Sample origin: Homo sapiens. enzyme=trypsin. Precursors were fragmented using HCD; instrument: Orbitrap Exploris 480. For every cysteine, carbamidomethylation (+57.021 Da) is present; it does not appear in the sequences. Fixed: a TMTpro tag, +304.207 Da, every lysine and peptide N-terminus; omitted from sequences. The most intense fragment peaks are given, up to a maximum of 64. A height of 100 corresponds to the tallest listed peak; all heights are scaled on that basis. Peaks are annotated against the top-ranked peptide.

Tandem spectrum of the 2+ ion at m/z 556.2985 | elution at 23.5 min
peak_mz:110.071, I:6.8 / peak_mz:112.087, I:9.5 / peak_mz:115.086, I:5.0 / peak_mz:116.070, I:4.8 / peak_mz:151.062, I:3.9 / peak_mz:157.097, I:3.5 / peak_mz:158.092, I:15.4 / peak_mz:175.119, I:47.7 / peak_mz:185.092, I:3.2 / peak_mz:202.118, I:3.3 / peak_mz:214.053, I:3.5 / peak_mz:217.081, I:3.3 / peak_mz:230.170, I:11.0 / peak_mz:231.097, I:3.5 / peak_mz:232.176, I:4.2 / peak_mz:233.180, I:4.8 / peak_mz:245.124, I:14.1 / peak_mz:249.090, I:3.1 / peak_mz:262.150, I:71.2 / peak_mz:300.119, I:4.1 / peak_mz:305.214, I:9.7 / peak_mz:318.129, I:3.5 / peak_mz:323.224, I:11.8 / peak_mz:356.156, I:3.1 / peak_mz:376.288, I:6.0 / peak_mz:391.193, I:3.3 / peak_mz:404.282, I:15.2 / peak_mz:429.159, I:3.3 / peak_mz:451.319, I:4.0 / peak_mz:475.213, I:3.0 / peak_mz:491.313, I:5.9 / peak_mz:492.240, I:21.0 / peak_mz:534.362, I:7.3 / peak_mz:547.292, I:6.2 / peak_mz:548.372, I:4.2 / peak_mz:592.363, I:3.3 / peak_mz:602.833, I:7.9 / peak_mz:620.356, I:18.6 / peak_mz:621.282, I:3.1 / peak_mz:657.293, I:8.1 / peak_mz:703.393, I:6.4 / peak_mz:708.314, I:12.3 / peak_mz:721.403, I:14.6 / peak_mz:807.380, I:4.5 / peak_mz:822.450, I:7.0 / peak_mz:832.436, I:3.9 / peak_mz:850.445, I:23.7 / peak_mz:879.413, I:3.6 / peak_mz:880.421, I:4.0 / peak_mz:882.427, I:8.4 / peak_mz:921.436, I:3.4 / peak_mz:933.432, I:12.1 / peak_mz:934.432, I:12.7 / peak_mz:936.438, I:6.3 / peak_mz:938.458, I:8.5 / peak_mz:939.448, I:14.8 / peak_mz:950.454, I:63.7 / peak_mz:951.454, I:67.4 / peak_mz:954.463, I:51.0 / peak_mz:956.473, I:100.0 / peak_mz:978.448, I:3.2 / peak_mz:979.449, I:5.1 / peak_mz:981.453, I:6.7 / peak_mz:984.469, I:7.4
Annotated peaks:
ion	m/z
imm R-NH3	112.09
y1-NH3	158.09
y1	175.12
y2-NH3	245.12
y2	262.15
internal SET-H2O	300.12
cleaved tag	305.21
internal SET	318.13
a1	376.29
y3	391.19
b1	404.28
y4-NH3	475.21
b2	491.31
y4	492.24
prec-H2O²⁺	547.29
a3	592.36
b3	620.36
y5	621.28
b4-H2O	703.39
y6	708.31
b4	721.40
a5	822.45
b5-H2O	832.44
b5	850.45
Proposed peptide: VSETESR 99%
Modified residues: only the fixed ones; Molecular formula: C39[13C]7H79N11[15N]2O18; Error: -1.5 ppm; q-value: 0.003; From protein: Fibrinogen alpha chain (FGA, P02671)